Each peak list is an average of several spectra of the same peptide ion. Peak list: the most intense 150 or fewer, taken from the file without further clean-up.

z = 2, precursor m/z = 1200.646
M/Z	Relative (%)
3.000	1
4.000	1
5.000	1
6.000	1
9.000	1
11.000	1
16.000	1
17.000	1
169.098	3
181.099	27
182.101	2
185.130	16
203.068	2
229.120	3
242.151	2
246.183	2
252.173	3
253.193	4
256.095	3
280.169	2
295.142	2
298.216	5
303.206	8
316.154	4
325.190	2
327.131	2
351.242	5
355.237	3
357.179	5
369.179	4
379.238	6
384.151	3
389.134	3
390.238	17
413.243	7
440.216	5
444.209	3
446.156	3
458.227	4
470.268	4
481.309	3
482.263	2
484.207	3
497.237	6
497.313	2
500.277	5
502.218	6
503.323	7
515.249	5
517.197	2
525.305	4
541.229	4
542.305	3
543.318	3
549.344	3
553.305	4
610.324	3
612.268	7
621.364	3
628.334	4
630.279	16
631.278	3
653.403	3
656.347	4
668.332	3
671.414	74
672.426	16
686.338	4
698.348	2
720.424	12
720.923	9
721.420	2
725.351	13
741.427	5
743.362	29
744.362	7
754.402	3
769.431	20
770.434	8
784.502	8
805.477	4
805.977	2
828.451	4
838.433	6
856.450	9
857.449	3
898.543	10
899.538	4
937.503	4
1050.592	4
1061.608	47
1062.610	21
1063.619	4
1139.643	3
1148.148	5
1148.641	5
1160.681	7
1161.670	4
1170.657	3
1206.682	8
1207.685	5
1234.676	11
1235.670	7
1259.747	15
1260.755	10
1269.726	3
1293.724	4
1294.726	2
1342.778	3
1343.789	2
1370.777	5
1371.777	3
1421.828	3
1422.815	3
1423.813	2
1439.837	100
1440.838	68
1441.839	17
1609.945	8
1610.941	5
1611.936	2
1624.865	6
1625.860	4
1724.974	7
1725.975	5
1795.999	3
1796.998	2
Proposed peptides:
#1 AIIDSADGLPM[+57.0215]VVYNIPALSGVK: 0.99
PTMs: carbamidomethylation on M11
Chemical formula: C108H178N26O33S
Calculated mass: 2399.2770 Da
Share of listed intensity explained: 42%
Bond coverage: 17 of 22
From protein: N-acetylneuraminate lyase (nanA, P0A6L4)
Species: Escherichia coli
Annotation: 169.10 -> int. PA, 185.13 -> b2, 203.07 -> int. DS, 229.12 -> int. ID, 246.18 -> y2, 298.22 -> b3, 303.21 -> y3, 316.15 -> int. IDS, 325.19 -> int. NIP, 357.18 -> int. ADGL, 389.13 -> int. DSAD, 390.24 -> y4, 413.24 -> b4, 482.26 -> b5-H2O, 500.28 -> b5, 503.32 -> y5, 525.31 -> int. PALSGV, 553.31 -> b6-H2O, 653.40 -> y7-H2O, 668.33 -> b7-H2O, 671.41 -> y7, 672.43 -> y7 M+1, 686.34 -> b7, 725.35 -> b8-H2O, 743.36 -> b8, 744.36 -> b8 M+1, 784.50 -> y8, 828.45 -> a9, 838.43 -> b9-H2O, 856.45 -> b9, 857.45 -> b9 M+1, 898.54 -> y9, 899.54 -> y9 M+1, 1061.61 -> y10, 1062.61 -> y10 M+1, 1063.62 -> y10 M+2, 1160.68 -> y11, 1161.67 -> y11 M+1, 1259.75 -> y12, 1260.76 -> y12 M+1

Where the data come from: Taxon: Escherichia coli. The fragmentation method was HCD.